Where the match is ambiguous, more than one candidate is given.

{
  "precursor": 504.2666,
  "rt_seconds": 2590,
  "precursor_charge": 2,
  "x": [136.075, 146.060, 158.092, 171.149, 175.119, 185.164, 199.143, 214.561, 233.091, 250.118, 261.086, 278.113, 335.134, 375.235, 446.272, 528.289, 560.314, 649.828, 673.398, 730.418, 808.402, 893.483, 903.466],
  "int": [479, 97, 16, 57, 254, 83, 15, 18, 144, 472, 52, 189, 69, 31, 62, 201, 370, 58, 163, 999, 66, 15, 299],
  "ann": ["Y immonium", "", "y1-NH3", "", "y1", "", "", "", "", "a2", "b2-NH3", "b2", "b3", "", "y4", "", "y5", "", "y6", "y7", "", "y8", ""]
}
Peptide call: NYGINSALR
Confidence: 0.99
Calculated monoisotopic mass: 1006.5196 Da | Bond coverage: 6 of 8 | Observed mass: 1006.519 Da

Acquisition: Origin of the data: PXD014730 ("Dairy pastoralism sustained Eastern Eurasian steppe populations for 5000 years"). Dental calculus demineralized, proteins extracted with a modified SP3 protocol, digested and analysed by LC-MS/MS on a Thermo Q Exactive. The sample: organism: Homo sapiens (ancient); material: dental calculus; extract: demineralized, SP3 protein extraction. Peptides were produced with trypsin as the protease. The instrument in this experiment was Q Exactive.